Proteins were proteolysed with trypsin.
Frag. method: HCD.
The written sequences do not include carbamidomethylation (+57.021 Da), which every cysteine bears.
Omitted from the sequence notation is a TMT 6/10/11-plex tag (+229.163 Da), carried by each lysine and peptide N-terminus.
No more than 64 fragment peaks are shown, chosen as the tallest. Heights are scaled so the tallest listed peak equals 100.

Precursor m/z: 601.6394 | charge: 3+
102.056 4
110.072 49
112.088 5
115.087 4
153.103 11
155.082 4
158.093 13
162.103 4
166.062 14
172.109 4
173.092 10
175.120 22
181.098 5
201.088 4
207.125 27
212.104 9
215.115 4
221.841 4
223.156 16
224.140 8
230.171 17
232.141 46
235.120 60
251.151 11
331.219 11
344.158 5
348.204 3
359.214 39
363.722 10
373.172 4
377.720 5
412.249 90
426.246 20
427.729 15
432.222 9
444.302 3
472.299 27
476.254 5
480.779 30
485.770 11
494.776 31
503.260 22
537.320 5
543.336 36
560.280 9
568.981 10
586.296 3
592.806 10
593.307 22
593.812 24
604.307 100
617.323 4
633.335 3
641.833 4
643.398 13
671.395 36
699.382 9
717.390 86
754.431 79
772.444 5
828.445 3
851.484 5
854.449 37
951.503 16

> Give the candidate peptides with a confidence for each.
EIAGAT[+79.9663]PHITAAEGR, 99%

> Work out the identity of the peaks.
102.056 immonium E, 110.072 immonium H, 112.088 immonium R-NH3, 155.082 int. TA-H2O, 158.093 y1-NH3, 173.092 int. TA, 175.120 y1, 181.098 y3^2, 201.088 int. AE, 207.125 int. PH-CO, 215.115 y2-NH3, 223.156 int. HI-CO, 230.171 intact tag, 232.141 y2, 235.120 int. PH, 251.151 int. HI, 331.219 a1, 344.158 y3-NH3, 348.204 int. PHI, 359.214 b1, 373.172 int. TAAE, 427.729 y8^2, 432.222 y4, 444.302 a2, 472.299 b2, 476.254 y9^2, 494.776 b8-H3PO4^2, 503.260 y5, 543.336 b3, 568.981 prec-H3PO4^3, 586.296 y6-H2O, 604.307 y6, 617.323 y13-H3PO4^2, 643.398 a5, 671.395 b5, 699.382 y7-H2O, 717.390 y7, 754.431 b6-H3PO4, 851.484 b7-H3PO4, 854.449 y8, 951.503 y9